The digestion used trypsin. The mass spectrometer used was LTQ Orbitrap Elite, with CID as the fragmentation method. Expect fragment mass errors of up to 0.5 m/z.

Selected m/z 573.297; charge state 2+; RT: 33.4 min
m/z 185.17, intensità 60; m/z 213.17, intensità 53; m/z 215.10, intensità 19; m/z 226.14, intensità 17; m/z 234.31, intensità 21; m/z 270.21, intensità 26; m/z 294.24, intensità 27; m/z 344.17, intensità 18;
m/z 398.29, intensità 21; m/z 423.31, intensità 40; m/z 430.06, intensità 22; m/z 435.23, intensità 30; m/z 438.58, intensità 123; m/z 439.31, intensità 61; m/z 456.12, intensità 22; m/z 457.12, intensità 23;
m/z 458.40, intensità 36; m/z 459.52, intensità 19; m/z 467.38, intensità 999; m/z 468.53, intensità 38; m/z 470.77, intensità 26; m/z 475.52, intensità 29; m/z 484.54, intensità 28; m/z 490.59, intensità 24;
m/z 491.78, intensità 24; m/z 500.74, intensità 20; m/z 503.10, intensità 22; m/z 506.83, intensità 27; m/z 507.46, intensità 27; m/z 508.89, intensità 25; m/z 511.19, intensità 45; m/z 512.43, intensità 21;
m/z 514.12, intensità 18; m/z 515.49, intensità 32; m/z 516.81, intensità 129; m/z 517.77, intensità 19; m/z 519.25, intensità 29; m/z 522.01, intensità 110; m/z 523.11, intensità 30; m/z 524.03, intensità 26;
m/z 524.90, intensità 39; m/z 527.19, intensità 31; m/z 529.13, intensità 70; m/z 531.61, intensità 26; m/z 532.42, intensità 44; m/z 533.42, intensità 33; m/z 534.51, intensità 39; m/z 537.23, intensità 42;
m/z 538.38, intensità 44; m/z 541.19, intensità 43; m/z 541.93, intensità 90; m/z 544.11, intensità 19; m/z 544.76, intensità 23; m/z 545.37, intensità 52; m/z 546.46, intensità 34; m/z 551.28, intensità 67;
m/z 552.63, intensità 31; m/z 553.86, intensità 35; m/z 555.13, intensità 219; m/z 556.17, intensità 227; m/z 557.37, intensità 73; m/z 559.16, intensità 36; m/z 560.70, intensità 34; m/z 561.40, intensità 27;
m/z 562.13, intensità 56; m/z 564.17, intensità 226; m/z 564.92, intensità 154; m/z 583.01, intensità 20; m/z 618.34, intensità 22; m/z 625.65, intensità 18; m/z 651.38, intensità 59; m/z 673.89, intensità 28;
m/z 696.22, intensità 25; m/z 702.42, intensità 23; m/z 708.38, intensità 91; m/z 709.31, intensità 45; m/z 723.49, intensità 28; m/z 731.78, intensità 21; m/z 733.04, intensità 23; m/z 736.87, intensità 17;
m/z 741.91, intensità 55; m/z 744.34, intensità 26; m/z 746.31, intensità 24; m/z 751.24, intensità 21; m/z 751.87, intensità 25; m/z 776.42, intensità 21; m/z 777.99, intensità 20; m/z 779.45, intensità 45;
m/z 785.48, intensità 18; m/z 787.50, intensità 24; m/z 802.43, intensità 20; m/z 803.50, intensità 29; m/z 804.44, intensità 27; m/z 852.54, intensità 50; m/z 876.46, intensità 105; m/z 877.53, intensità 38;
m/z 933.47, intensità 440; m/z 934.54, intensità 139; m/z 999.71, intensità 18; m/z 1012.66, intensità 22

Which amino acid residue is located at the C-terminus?
Lysine, written K.

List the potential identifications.
LVGPAGEVEM(ox)K - 0.99

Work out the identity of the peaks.
185.17 a2; 213.17 b2; 270.21 b3; 294.24 y2; 423.31 y3; 438.58 y8^2; 467.38 y9^2; 516.81 y10^2; 564.17 p-18^2; 651.38 y5; 708.38 y6; 709.31 y6 13C; 723.49 b8; 779.45 y7; 852.54 b9; 876.46 y8; 877.53 y8 13C; 933.47 y9; 934.54 y9 13C

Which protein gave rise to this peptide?
Phosphate propanoyltransferase (CD630_26830, Q183B8), residues 101 to 111.

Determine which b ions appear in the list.
b2, b3, b8 and b9.

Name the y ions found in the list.
y2, y3, y5, y6, y7, y8, y9 and y10.

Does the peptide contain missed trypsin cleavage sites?
Zero missed sites.